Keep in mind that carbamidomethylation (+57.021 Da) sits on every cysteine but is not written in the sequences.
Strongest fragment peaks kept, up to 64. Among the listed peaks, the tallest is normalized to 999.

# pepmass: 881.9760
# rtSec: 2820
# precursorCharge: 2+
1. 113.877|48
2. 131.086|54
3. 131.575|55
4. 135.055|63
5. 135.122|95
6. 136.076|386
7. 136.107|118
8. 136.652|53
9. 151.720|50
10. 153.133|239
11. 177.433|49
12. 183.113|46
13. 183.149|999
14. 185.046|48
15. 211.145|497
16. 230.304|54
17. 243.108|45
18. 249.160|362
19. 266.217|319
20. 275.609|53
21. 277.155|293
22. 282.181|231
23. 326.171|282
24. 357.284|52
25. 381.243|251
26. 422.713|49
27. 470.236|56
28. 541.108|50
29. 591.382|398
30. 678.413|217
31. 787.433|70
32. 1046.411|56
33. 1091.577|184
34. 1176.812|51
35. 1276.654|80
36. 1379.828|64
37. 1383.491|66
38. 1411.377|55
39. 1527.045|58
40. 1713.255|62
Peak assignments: y1 at 153.133, y2 at 266.217, y3 at 381.243, y5 at 591.382, y6 at 678.413, y10 at 1091.577, y12 at 1276.654, b2 at 277.155, y1-H2O at 135.122, y1-NH3 at 136.107, a2 at 249.160, int(PI-CO) at 183.149, int(PI) at 211.145, int(NQ) at 243.108, int(PIA) at 282.181, int(PID) at 326.171, immonium Y at 136.076
Likeliest peptide: LYPIANGNNQSPIDIK(+6.02)
Match confidence: 0.99
Other possibilities: -
Matched intensity: 80%
Organism: Mus musculus
Precursor neutral mass: 1761.937 Da
Order taken from the database: L1-Y2, P3-I4, A5-N6, G7-Q10, P12-I13

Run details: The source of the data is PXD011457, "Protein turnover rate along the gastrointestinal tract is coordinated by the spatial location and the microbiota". Sample: Mus musculus. Experimental condition: treatment: germ-free. The proteins had been digested by trypsin. Acquired with HCD fragmentation.